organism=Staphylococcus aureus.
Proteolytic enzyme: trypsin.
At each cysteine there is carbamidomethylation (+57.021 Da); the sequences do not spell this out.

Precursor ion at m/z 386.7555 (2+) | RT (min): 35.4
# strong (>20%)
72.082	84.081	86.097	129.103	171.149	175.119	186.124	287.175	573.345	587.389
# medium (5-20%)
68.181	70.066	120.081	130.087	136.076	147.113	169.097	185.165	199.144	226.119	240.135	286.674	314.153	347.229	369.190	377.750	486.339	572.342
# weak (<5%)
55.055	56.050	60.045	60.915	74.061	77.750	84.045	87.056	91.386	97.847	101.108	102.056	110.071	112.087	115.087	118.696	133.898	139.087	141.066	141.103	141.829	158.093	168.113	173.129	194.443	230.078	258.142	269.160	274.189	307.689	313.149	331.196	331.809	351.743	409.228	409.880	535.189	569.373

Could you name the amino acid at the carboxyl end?
Arginine, written R.

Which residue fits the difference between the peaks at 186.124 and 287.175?
Between the peaks lies a gap of 101.051, matching threonine (T), for which the residue mass is 101.048.

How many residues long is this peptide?
7 amino acid residues.

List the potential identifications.
GKTVLVR
P(correct): 95%
Next best: none in contention

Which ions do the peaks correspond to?
- imm V, 72.082
- imm T, 74.061
- imm K-NH3, 84.081
- imm L/I, 86.097
- imm K, 101.108
- imm R-NH3, 112.087
- y(1)-NH3, 158.093
- b(2)-H2O, 168.113
- b(2)-NH3, 169.097
- y(1), 175.119
- b(2), 186.124
- b(3)-H2O, 269.160
- y(2), 274.189
- b(3), 287.175
- p-H2O^2, 377.750
- y(4), 486.339
- y(5)-H2O, 569.373
- y(5), 587.389

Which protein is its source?
Phosphoglycerate kinase (pgk, P68820), residues 13 to 19 (other genes whose proteins hold it: 1).

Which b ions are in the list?
b2 and b3.